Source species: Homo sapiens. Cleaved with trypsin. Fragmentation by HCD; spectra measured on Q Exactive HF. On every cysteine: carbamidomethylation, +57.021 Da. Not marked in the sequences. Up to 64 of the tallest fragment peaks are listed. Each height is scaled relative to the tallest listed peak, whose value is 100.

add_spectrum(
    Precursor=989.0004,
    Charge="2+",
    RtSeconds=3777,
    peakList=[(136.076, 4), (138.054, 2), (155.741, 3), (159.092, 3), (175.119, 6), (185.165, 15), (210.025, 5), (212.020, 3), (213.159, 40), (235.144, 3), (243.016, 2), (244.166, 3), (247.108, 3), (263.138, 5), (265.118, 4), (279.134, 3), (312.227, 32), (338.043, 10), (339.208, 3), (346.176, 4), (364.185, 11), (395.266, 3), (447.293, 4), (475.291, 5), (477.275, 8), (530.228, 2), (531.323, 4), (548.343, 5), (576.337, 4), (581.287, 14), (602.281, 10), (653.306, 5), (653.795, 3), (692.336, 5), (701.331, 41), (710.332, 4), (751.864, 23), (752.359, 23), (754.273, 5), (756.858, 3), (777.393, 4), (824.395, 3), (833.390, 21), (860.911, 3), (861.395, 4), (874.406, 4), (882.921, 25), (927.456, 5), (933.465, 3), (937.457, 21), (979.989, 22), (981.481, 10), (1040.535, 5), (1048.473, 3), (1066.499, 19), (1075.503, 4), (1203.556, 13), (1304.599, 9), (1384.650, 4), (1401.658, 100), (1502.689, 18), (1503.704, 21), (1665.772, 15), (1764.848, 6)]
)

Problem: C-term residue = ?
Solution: R = arginine.

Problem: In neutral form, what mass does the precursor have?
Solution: 1975.986 Da, i.e. (m/z − 1.00728) × 2.

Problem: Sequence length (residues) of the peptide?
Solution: 17 amino acid residues.

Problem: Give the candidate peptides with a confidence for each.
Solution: LVVYTPTHEGGLEMQFR (confident)

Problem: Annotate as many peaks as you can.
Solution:
- 136.076: imm Y
- 175.119: y1
- 185.165: a2
- 213.159: b2
- 235.144: int VY-CO
- 247.108: int YT-H2O
- 263.138: int VY
- 265.118: int YT
- 312.227: b3
- 346.176: int VYT-H2O
- 364.185: int VYT
- 447.293: a4
- 475.291: b4
- 548.343: a5
- 576.337: b5
- 581.287: y4
- 602.281: y10 2+
- 692.336: y12-H2O 2+
- 701.331: y12 2+
- 710.332: y5
- 751.864: y13 2+
- 752.359: y13 2+ 13C
- 833.390: y14 2+
- 874.406: y15-NH3 2+
- 882.921: y15 2+
- 937.457: y8
- 979.989: p-H2O 2+
- 1040.535: b9
- 1048.473: y9-H2O
- 1066.499: y9
- 1203.556: y10
- 1304.599: y11
- 1401.658: y12
- 1502.689: y13
- 1503.704: y13 13C
- 1665.772: y14
- 1764.848: y15